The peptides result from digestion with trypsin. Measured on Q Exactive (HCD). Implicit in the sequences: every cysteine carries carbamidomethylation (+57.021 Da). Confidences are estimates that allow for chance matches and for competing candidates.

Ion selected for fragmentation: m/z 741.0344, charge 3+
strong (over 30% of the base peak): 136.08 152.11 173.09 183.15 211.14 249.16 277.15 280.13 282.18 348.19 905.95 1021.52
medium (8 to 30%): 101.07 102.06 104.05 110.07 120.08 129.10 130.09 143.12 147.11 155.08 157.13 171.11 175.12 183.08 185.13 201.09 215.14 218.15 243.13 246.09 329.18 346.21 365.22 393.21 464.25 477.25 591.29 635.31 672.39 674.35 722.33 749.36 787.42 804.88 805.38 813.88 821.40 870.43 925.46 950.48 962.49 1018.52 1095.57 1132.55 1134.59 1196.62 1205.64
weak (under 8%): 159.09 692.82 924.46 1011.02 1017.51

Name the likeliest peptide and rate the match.
* EAPLAIELDHDK(cr)VMNMQAK (0.90)

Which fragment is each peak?
147.11 y1+ | 218.15 y2+ | 346.21 y3+ | 477.25 y4+ | 591.29 y5+ | 722.33 y6+ | 821.40 y7+ | 1017.51 y8+ | 1132.55 y9+ | 635.31 y10++ | 692.82 y11++ | 749.36 y12++ | 813.88 y13++ | 870.43 y14++ | 905.95 y15++ | 962.49 y16++ | 1011.02 y17++ | 674.35 y17+++ | 201.09 b2+ | 129.10 y1-H2O+ | 130.09 y1-NH3+ | 329.18 y3-NH3+ | 804.88 y13-H2O++ | 183.08 b2-H2O+ | 280.13 b3-H2O+ | 393.21 b4-H2O+ | 464.25 b5-H2O+ | 102.06 a1+ | 173.09 a2+ | 282.18 internal APL | 101.07 immonium Q | 104.05 immonium M | 110.07 immonium H | 805.38 y13-H2O++ isotope | 1018.52 y8+ isotope